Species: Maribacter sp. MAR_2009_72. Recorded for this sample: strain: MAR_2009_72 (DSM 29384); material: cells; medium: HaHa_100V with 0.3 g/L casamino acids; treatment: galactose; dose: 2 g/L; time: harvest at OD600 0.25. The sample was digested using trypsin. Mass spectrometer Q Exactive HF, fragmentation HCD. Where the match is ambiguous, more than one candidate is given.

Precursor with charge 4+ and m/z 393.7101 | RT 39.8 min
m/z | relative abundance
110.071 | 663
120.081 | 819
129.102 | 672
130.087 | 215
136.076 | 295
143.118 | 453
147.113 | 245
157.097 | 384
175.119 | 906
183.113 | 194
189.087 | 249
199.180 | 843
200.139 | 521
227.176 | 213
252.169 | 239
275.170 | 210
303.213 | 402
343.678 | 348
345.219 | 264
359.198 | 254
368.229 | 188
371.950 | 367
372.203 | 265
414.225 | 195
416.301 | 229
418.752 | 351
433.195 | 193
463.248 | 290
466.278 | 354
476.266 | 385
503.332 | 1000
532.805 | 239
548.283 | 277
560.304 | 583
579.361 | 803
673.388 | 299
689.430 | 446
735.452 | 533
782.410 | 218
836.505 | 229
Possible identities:
- SPFDHEGISVSIKR [0.99]
Modified residues: none | Elemental formula: C69H110N20O22 | Cleavages seen: 8 of 13 | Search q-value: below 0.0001 | Neutral mass: 1570.811 Da
Peak identities: 110.071 -> H immonium, 120.081 -> F immonium, 157.097 -> a2, 175.119 -> y1, 200.139 -> y3-NH3^2+, 252.169 -> y4^2+, 303.213 -> y2, 345.219 -> y6^2+, 371.950 -> y13^4+, 372.203 -> y13^4+ isotope, 414.225 -> y11^3+, 416.301 -> y3, 433.195 -> b8-H2O^2+, 463.248 -> y12^3+, 503.332 -> y4, 689.430 -> y6